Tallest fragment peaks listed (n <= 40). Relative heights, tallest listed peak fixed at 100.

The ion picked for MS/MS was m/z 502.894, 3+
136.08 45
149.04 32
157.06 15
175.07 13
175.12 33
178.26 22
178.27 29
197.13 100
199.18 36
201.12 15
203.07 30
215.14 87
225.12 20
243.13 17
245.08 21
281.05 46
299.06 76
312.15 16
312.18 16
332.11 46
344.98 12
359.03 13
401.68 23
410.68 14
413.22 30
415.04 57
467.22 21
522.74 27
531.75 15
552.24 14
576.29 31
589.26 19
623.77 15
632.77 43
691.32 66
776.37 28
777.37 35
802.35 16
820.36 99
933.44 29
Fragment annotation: y6 at 820.36, a2 at 215.14, y5 at 691.32, internal-SDE at 332.11, immonium Y at 136.08, y10²⁺ at 632.77, y1 at 175.12, y4 at 576.29, internal-SD at 203.07, y3 at 413.22, y7 at 933.44, y8-H2O²⁺ at 522.74, y6-H2O²⁺ at 401.68, internal-DE at 245.08, y7²⁺ at 467.22, b2-H2O at 225.12, y9²⁺ at 589.26, b2 at 243.13, b3-H2O at 312.15, y2 at 312.18, y6-H2O at 802.35, internal-LS at 201.12, y8²⁺ at 531.75, y10-H2O²⁺ at 623.77, y6²⁺ at 410.68, internal-SD-CO at 175.07
Call: ELSDEIEDYTHR
ID confidence: high, 99%
Alternatives: none found
Molecular formula: C63H95N17O26; Cleavages seen: 10 of 11

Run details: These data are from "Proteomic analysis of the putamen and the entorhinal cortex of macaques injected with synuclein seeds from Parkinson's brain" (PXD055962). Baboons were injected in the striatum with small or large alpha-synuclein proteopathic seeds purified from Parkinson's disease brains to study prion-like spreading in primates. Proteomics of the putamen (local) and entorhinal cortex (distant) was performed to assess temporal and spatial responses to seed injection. Conditions of this sample: organism: Papio (baboon). Proteins were digested with trypsin. The instrument in this experiment was Orbitrap Fusion Lumos; ions were fragmented by HCD.